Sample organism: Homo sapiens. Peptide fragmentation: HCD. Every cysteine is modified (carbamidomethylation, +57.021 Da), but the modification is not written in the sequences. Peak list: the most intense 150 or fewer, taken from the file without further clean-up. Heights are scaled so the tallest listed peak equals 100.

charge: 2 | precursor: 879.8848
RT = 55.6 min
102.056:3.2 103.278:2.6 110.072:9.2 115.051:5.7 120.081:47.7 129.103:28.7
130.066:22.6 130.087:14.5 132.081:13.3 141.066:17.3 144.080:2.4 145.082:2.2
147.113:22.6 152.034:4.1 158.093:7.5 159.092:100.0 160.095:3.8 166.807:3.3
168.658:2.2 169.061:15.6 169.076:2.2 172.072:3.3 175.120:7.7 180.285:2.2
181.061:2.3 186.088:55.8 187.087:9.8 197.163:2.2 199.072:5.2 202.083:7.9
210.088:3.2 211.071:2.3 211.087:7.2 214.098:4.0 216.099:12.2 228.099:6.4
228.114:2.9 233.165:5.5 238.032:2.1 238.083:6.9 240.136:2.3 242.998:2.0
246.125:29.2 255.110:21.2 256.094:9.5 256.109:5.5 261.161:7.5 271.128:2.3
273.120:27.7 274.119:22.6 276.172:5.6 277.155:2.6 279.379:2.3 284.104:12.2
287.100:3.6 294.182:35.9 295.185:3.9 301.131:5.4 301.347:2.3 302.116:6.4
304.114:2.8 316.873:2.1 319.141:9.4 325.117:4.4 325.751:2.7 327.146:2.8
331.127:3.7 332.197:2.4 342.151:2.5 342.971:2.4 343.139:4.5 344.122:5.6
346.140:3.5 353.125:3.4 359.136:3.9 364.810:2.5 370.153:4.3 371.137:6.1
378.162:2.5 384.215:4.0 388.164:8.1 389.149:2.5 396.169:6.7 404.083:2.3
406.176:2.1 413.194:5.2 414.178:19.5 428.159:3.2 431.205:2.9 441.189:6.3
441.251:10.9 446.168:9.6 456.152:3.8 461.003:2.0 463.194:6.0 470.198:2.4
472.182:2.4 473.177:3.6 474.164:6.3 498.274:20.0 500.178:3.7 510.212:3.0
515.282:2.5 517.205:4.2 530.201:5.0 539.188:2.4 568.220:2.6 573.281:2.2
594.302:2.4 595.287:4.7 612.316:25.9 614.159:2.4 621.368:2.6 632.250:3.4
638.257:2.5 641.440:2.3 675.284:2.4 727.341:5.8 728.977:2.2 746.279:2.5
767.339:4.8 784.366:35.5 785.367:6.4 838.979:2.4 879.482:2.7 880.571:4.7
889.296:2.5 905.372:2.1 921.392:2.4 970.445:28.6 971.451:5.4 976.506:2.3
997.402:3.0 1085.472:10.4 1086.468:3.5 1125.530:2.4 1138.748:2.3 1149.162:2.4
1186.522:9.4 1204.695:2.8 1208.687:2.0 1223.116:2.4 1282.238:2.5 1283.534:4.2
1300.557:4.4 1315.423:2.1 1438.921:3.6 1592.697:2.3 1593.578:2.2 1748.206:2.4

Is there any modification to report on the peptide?
No modification to report.

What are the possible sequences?
ANSWNTDWGDNGFFK
ID confidence: 99%

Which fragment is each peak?
120.081 F immonium, 129.103 y1-H2O, 130.087 y1-NH3, 147.113 y1, 158.093 a2, 159.092 W immonium, 160.095 W immonium+i, 169.061 b2-NH3, 172.072 int. NG, 186.088 b2, 202.083 int. NS, 216.099 int. NT, 246.125 int. SW-CO, 255.110 b3-H2O, 256.094 b3-NH3, 256.109 int. SW-H2O, 273.120 b3, 274.119 int. SW, 276.172 y2-H2O, 277.155 y2-NH3, 287.100 int. GDN, 294.182 y2, 295.185 y2+i, 301.131 int. WN, 302.116 int. DW, 319.141 int. NGF, 331.127 int. NTD, 344.122 int. GDNG, 359.136 int. DWG, 370.153 int. NSW-H2O, 388.164 int. NSW, 441.189 b4-H2O, 441.251 y3, 473.177 int. WGDN, 474.164 int. DWGD, 498.274 y4, 517.205 int. WNTD, 595.287 y5-NH3, 612.316 y5, 727.341 y6, 767.339 y7-NH3, 784.366 y7, 785.367 y7+i, 970.445 y8, 971.451 y8+i, 1085.472 y9, 1086.468 y9+i, 1186.522 y10, 1283.534 y11-NH3, 1300.557 y11

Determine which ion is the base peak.
The ion W immonium accounts for m/z 159.092: the immonium ion of tryptophan.